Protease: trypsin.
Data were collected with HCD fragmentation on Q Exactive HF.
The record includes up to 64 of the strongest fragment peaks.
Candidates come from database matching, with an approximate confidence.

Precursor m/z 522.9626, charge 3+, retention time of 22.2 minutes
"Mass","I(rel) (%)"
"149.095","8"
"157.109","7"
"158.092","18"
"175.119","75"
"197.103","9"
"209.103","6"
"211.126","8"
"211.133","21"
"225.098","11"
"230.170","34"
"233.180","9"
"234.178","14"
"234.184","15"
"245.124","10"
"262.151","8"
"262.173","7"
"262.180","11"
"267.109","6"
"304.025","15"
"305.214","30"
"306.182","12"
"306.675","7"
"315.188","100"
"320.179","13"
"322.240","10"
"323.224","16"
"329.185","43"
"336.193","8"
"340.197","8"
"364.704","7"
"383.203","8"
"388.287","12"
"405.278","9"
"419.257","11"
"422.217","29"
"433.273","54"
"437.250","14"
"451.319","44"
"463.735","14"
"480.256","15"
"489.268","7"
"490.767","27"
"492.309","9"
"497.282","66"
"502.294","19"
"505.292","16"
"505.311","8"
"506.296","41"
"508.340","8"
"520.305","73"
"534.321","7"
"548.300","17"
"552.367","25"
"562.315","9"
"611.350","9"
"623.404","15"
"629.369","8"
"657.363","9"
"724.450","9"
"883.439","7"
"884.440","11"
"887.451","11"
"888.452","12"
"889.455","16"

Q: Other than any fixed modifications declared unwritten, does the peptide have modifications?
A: Yes, it bears a TMTpro tag on the N-terminus and a TMTpro tag on K9.

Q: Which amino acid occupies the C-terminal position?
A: Lysine (K).

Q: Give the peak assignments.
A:
y1: 451.319
y2: 552.367
y3: 623.404
y4: 724.450
b1: 433.273
b2: 520.305
b3: 657.363
b3(2+): 329.185
b4(2+): 364.704
b5(2+): 422.217
b2-H2O: 502.294
b3-H2O(2+): 320.179
b6-H2O(2+): 463.735
a1: 405.278
a2: 492.309
a3: 629.369
cleaved tag: 305.214

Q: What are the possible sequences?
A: (tmtpro)-QSHADTATK(tmtpro) (99%)